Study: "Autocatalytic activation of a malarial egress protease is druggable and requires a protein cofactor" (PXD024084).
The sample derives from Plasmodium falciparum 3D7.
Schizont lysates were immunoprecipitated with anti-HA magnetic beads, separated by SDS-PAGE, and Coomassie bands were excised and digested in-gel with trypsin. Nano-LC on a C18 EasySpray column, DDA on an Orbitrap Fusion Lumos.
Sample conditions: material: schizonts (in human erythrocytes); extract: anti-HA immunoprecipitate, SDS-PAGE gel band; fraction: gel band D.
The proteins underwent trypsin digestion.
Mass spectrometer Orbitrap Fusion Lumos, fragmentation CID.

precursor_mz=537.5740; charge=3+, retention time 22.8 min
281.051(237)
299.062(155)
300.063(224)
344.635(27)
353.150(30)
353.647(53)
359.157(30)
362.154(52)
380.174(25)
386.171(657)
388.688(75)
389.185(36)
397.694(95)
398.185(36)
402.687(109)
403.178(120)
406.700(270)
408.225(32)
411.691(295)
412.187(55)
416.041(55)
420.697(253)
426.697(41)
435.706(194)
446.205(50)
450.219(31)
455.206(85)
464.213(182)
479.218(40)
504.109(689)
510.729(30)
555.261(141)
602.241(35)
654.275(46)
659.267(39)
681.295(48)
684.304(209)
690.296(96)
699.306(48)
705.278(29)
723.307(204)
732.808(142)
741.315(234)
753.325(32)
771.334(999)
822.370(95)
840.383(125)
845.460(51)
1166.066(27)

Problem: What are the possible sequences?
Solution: NVHSESSVSEM[+15.9949]NFK (prob. 99%)

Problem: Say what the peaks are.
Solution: 408.225: y3 +NFK, 555.261: y4 +M[+15.9949], 684.304: y5 +E, 771.334: y6 +S, 386.171: y6^2+, 435.706: y7^2+ +V, 479.218: y8^2+ +S, 699.306: y12^2+, 741.315: b7, 840.383: b8 +V, 420.697: b8^2+, 464.213: b9^2+ +S, 659.267: b12^2+ +EM[+15.9949]N, 732.808: b13^2+ +F, 753.325: y6-18, 426.697: y7-18^2+, 690.296: y12-18^2+, 723.307: b7-18, 362.154: b7-18^2+, 822.370: b8-18, 411.691: b8-18^2+, 412.187: b8-17^2+, 455.206: b9-18^2+